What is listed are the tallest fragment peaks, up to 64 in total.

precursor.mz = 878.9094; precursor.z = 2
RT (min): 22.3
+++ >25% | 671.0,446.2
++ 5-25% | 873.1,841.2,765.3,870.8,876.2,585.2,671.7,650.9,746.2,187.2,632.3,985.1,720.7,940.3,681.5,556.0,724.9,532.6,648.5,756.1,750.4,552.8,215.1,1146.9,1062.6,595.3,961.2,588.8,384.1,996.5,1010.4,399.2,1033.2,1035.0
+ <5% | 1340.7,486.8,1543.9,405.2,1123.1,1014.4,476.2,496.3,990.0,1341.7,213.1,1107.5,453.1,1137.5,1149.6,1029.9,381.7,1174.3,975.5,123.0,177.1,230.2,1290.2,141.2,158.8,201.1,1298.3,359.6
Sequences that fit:
#1 TLSDPPGGASQGQDPSSR (prob. 90%)
Elemental formula: C70H113N23O30; Error: +1.1 ppm; Bond coverage: 4 of 17; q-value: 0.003; Protein match: Capping protein, Arp2/3 and myosin-I linker protein 3 (Carmil3, Q3UFQ8); Residues: 865-882; Species: Mus musculus; Precursor neutral mass: 1755.804 Da; Residues whose order the peaks leave open: T1-L2, S3-D4, P5-Q11, G12-D14, P15-R18
Identified fragments: {"187.2": "a2", "215.1": "b2", "399.2": "b4-H2O", "446.2": "y4", "496.3": "b5-H2O", "671.0": "y14 2+", "746.2": "y7", "870.8": "parent-NH3 2+", "1014.4": "y10-H2O", "1340.7": "y14", "1341.7": "y14 isotope"}

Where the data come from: Species of origin: Mus musculus. Experimental condition: strain: Swiss; material: brain synaptic membrane fraction; time: postnatal day 15; extract: immunoprecipitation, on-bead tryptic digest. The proteins underwent trypsin digestion. Fragmentation was carried out by HCD, with Orbitrap Fusion Lumos as the instrument. MS2 resolution: low (0.5 m/z tolerance).